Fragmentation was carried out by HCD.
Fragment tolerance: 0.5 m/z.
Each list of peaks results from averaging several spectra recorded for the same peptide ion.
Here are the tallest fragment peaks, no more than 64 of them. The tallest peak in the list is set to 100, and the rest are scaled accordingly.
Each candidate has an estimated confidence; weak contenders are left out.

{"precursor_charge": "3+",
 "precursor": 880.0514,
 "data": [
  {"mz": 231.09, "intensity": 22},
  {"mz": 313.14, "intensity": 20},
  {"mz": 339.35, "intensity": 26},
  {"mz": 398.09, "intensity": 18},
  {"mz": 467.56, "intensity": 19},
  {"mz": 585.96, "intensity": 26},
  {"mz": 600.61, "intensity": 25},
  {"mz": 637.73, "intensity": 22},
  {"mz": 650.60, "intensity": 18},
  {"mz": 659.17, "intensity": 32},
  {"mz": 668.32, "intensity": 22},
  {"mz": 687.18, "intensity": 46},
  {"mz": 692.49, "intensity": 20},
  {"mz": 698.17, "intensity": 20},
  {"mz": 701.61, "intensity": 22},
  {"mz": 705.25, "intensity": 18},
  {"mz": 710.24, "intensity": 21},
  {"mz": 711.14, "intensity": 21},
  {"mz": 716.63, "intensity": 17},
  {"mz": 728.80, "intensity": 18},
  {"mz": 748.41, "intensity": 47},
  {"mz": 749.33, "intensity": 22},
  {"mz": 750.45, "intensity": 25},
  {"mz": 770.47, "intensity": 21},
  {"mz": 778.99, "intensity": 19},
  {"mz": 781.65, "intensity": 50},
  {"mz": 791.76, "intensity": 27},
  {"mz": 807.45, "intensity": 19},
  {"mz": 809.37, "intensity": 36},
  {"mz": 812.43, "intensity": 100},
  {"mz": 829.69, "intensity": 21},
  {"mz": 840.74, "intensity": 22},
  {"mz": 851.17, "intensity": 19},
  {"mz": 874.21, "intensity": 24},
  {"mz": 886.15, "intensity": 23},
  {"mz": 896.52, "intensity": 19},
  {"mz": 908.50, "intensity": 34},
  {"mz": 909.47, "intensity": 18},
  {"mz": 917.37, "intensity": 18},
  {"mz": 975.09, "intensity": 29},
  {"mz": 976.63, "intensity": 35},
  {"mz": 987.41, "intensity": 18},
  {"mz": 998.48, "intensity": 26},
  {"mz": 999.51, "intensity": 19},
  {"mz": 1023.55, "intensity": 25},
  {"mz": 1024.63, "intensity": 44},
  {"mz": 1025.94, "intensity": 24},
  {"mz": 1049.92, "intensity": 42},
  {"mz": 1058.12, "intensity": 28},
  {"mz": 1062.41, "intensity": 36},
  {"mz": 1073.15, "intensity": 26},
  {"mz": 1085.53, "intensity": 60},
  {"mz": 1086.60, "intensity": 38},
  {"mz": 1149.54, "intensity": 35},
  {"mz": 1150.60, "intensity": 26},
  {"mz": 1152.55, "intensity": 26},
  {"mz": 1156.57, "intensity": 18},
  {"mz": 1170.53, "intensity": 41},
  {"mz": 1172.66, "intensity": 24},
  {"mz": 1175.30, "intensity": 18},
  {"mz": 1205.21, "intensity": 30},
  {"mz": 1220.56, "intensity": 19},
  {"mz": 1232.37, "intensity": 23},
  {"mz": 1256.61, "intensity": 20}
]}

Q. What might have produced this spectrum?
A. EVQVSHEVDFM[+15.9949]TASSYGSGM[+15.9949]STTR
Match probability: 99%

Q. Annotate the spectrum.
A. 585.96 is b10++, 659.17 is b11++, 668.32 is y6+, 710.24 is b12++, 809.37 is b7+, 812.43 is y8+, 874.21 is parent-H2O+++, 908.50 is b8+, 909.47 is b8+ isotope, 1023.55 is b9+, 1062.41 is y10+, 1149.54 is y11+, 1150.60 is y11+ isotope, 1152.55 is b10-H2O+, 1170.53 is b10+, 1220.56 is y12+, 1232.37 is b23++

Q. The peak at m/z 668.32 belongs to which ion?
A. The peak at m/z 668.32 is assigned to y6+, which represents the last 6 residues (GMSTTR), charge 1+.

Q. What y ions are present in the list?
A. y6, y8, y10, y11 and y12.